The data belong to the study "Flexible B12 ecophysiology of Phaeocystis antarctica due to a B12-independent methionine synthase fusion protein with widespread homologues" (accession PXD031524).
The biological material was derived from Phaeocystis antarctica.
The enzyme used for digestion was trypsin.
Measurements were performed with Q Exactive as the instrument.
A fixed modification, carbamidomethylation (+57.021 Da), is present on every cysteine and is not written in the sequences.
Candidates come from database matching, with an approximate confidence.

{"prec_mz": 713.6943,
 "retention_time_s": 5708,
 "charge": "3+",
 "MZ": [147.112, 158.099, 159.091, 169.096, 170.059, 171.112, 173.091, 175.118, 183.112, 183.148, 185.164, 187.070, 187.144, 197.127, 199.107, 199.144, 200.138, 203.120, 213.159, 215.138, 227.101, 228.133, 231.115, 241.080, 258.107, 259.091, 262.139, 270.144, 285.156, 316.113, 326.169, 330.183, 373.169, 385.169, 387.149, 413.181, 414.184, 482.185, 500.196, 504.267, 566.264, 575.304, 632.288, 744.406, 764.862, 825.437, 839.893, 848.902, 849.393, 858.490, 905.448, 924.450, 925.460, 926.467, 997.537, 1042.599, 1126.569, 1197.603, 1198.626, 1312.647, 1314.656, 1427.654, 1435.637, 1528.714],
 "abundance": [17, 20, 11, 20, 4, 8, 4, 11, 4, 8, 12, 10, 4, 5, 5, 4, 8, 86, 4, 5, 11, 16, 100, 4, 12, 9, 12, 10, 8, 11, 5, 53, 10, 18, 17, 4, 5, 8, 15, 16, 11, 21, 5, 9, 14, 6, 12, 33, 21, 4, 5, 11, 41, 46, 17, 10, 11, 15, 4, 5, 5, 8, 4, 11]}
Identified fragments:
mz,ion
147.112,y1 +K
262.139,y2 +D
504.267,y4 +LE
575.304,y5 +A
825.437,y7 +LH
997.537,y9 +AT
1126.569,y10 +E
1197.603,y11 +A
1312.647,y12 +D
1427.654,y13 +D
1528.714,y14 +T
764.862,y14^2+
848.902,y16^2+ +PA
905.448,y17^2+ +L
231.115,b2 +MV
330.183,b3 +V
373.169,y3-H2O
839.893,y16-H2O^2+
924.450,b9-H2O
203.120,a2
169.096,int PA
173.091,int AT
185.164,int VL-CO
187.070,int DA
187.144,int TL-CO
197.127,int TL-H2O
199.144,int VV
213.159,int VL
215.138,int TL
270.144,int PAT
316.113,int DAE
385.169,int PATD
387.149,int DAEA
500.196,int PATDD
Interpretation: MVVLPATDDAEATLHALEDK
Match probability: 0.99
Other possibilities: none
Modifications: none; Calculated mass: 2138.0565 Da; Precursor mass error: +2.1 ppm; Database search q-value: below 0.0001; Source protein: Uncharacterized protein (PANT1444_LOCUS21155, A0A7S0I5I1); Position in protein: 66-85; Protein's organism: Phaeocystis antarctica; Precursor neutral mass: 2138.061 Da; Order not shown by the fragments: M1-V2, P5-A6, A12-T13, L14-H15, L17-E18